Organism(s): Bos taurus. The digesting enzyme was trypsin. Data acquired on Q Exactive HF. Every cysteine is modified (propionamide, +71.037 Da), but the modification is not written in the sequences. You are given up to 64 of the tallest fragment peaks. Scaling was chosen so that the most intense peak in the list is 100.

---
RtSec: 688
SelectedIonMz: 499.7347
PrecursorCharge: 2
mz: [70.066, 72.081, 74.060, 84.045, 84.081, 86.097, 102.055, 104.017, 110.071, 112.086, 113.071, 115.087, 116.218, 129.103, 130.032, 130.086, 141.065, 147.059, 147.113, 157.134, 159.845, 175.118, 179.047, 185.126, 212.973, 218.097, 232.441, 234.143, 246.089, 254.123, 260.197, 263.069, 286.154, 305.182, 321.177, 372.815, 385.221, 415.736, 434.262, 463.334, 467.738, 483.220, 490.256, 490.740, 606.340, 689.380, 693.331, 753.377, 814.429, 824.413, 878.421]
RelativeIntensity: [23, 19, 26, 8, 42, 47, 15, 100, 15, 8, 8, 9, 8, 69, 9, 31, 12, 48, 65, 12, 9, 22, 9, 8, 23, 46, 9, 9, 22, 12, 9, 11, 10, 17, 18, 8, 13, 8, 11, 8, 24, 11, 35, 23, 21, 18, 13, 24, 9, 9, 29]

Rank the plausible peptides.
CAM[Oxidation]TALSSK
Posterior probability: 99%

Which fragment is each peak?
74.060: immonium T, 84.081: immonium K-NH3, 86.097: immonium L/I, 129.103: y1-H2O, 130.086: y1-NH3, 147.059: a1, 147.113: y1, 218.097: a2, 234.143: y2, 246.089: b2, 321.177: y3, 434.262: y4, 606.340: y6, 689.380: y7-CH4SO, 753.377: y7, 824.413: y8

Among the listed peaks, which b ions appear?
b2.